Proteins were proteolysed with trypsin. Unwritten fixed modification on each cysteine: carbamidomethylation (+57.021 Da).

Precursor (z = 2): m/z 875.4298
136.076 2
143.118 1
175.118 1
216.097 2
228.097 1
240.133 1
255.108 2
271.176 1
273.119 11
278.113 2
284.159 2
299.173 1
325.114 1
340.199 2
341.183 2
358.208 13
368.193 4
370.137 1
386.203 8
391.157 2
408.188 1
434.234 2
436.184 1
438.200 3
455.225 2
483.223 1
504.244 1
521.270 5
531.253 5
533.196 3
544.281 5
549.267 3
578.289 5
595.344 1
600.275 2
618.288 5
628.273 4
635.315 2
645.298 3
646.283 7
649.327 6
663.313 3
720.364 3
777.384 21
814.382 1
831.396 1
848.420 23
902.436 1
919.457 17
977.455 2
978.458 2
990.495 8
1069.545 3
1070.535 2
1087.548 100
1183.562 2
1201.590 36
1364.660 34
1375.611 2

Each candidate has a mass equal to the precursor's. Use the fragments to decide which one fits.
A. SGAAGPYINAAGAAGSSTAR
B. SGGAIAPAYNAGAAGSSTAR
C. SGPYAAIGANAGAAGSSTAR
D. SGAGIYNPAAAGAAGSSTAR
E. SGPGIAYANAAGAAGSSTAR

SGAGIYNPAAAGAAGSSTAR, candidate D. In terms of matched b and y ions, the counts are 12 for A, 12 for B, 9 for C, 21 for D and 11 for E.

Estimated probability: 99%
Ions assigned:
136.076: imm(Y)
175.118: y1+
216.097: b3+
240.133: PAA internal
255.108: b4-H2O+
273.119: b4+
278.113: YN internal
299.173: GAGI internal
358.208: a5+
368.193: b5-H2O+
386.203: b5+
434.234: y4+
504.244: y5-NH3+
521.270: y5+
531.253: b6-H2O+
544.281: y13++
549.267: b6+
578.289: y6+
635.315: a7+
645.298: b7-H2O+
646.283: b7-NH3+
649.327: y7+
663.313: b7+
720.364: y8+
777.384: y9+
814.382: b9-NH3+
831.396: b9+
848.420: y10+
902.436: b10+
919.457: y11+
990.495: y12+
1069.545: y13-H2O+
1087.548: y13+
1201.590: y14+
1364.660: y15+